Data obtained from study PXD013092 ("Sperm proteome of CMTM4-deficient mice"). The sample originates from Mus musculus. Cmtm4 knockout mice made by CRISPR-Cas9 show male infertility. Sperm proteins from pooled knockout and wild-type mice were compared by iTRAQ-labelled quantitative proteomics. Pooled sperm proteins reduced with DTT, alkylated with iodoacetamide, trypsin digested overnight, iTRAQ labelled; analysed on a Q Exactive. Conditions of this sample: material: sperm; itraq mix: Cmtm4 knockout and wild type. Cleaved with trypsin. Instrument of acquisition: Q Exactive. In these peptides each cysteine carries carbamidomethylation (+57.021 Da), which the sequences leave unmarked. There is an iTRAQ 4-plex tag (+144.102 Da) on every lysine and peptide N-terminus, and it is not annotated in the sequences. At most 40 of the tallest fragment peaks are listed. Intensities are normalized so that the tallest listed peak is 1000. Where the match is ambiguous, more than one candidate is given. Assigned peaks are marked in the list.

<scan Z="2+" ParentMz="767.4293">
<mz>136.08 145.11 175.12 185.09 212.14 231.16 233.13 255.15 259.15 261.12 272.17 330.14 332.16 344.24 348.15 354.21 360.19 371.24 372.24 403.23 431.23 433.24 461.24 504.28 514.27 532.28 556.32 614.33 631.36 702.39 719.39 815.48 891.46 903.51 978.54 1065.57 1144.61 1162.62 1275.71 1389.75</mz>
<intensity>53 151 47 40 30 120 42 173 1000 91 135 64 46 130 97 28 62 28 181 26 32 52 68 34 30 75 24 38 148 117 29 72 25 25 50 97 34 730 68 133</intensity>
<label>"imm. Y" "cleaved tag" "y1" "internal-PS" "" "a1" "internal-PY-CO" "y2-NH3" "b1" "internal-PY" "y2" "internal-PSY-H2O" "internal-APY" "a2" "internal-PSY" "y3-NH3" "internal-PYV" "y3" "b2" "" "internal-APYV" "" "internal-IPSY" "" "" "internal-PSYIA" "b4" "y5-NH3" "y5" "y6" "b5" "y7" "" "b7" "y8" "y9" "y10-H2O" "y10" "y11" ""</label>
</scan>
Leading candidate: NIPSYIAPYVPR
ID confidence: 99%
PTMs: only the fixed ones; Molecular formula: C70[13C]3H112N17[15N]O18; Precursor error: -2.1 ppm; Bonds covered: 10 of 11; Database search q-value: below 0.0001; Protein match: Alpha-N-acetylgalactosaminide alpha-2,6-sialyltransferase 2 (St6galnac2, C0J8I2); Taxon: Mus musculus; Residues the ladder does not order: P8-Y9